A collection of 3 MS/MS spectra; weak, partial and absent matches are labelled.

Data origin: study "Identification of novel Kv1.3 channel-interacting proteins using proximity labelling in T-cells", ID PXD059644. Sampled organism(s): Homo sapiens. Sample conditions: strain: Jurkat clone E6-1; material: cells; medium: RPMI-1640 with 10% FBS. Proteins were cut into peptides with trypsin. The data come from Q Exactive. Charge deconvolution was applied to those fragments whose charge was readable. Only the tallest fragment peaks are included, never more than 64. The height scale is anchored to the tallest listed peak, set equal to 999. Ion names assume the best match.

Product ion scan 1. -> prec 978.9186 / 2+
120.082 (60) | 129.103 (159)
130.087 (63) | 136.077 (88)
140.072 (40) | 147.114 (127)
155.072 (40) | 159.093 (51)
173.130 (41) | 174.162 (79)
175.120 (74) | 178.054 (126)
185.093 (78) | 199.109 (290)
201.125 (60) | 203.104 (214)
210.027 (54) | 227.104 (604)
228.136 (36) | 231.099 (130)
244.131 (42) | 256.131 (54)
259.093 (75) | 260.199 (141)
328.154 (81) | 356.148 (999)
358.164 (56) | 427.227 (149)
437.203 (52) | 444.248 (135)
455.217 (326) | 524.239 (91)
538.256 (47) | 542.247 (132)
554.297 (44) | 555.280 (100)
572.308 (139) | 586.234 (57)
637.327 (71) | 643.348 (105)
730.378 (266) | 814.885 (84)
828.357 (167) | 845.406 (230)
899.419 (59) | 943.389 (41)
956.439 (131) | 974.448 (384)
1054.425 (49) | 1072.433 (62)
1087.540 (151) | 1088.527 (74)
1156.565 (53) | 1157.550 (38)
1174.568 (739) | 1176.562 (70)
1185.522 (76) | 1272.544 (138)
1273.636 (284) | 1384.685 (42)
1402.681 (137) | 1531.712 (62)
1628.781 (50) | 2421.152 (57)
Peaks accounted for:
y1: 147.114
y2: 260.199
y7: 828.357
y8: 943.389
y9: 1072.433
y10: 1185.522
y11: 1272.544
b2: 231.099
b3: 328.154
b5: 586.234
y1-H2O: 129.103
y1-NH3: 130.087
y4-H3PO4: 444.248
y5-H3PO4: 572.308
y6-H3PO4: 643.348
y7-H3PO4: 730.378
y8-H3PO4: 845.406
y9-H3PO4: 974.448
y9-H2O: 1054.425
y10-H3PO4: 1087.540
y11-H3PO4: 1174.568
y12-H3PO4: 1273.636
y12-H3PO4 2+: 637.327
y13-H3PO4: 1402.681
y14-H3PO4: 1531.712
y15-H3PO4: 1628.781
y15-H3PO4 2+: 814.885
a2: 203.104
SI-CO internal: 173.130
EP-CO internal: 199.109
SI internal: 201.125
EP internal: 227.104
EE internal: 259.093
EPE internal: 356.148
EEV internal: 358.164
PEEV internal: 455.217
PEEVS internal: 542.247
Peptide: TEPEEVSIEDSAQS(ph)DLK - 0.98
Calculated mass: 1955.8249 Da; Backbone bonds with an ion: 10 of 16; Source protein: Gamma-interferon-inducible protein 16 (IFI16, Q16666); Position in protein: 562-578; Measured neutral mass: 1955.823 Da

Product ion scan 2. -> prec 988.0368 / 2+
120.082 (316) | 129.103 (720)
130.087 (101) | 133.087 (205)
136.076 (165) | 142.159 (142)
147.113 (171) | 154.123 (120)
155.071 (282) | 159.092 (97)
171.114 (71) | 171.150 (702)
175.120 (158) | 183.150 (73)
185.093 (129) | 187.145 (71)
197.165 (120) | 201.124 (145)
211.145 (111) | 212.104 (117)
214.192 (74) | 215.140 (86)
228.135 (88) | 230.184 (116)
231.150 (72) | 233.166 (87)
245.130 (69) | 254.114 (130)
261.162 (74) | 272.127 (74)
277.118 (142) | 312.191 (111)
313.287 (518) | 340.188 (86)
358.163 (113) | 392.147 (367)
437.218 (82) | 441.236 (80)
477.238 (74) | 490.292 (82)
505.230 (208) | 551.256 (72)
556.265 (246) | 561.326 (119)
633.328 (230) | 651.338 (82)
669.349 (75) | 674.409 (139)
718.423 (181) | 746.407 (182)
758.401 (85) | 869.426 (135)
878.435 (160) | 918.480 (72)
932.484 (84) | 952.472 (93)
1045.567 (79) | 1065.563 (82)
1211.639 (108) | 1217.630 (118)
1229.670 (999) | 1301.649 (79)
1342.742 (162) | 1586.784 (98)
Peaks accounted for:
y1: 147.113
y4: 490.292
y5: 561.326
y6: 674.409
y8: 918.480
y11: 1229.670
y12: 1342.742
b5: 633.328
b6: 746.407
b11: 1301.649
b11 2+: 651.338
y1-H2O: 129.103
y1-NH3: 130.087
y11-H2O: 1211.639
a2: 214.192
IPT internal: 312.191
EDI internal: 358.163
FED internal: 392.147
PTLE internal: 441.236
IFED internal: 505.230
PTLED internal: 556.265
PTLEDL internal: 669.349
imm. F: 120.082
Peptide: KIFEDIPTLEDLAETLK - 0.90
Calculated mass: 1974.0561 Da; Backbone bonds with an ion: 7 of 16; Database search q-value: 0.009; Source protein: Gamma-interferon-inducible protein 16 (IFI16, Q16666); Position in protein: 67-83; Measured neutral mass: 1974.059 Da

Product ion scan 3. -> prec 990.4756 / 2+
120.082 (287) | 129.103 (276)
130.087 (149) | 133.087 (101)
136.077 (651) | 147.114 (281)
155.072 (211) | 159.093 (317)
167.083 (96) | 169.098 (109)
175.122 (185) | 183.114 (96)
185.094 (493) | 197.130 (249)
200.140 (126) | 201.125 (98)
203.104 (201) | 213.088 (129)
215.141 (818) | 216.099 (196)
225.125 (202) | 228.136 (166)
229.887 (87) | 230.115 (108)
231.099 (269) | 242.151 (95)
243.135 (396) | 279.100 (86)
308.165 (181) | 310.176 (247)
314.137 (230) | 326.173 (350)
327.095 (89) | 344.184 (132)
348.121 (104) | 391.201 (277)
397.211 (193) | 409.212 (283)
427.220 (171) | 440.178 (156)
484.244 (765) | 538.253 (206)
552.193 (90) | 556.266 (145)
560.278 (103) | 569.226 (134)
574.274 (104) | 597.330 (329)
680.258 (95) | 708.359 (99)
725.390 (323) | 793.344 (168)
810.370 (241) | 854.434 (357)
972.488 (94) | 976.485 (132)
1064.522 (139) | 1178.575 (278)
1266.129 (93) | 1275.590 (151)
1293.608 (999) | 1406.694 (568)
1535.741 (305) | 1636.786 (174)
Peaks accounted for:
y1: 147.114
y2: 310.176
y3: 397.211
y4: 484.244
y5: 597.330
y6: 725.390
y7: 854.434
y9: 1064.522
y10: 1178.575
y11: 1293.608
y12: 1406.694
y13: 1535.741
y14: 1636.786
b2: 243.135
b3: 344.184
b5: 574.274
y1-H2O: 129.103
y1-NH3: 130.087
y6-NH3: 708.359
y11-H2O: 1275.590
b2-H2O: 225.125
b3-H2O: 326.173
b4-H2O: 427.220
b5-H2O: 556.266
a2: 215.141
IS-H2O internal: 183.114
TT-H2O internal: 185.094
IS internal: 201.125
TT internal: 203.104
TE-H2O internal: 213.088
TE internal: 231.099
QI internal: 242.151
DNN(-nh3) internal: 327.095
IDNN(-nh3) internal: 440.178
imm. Y: 136.077
Peptide: ELTTEIDNN(-nh3)IEQISSYK - 0.65; ELTTEIDN(-nh3)NIEQISSYK - 0.10
Measured neutral mass: 1978.937 Da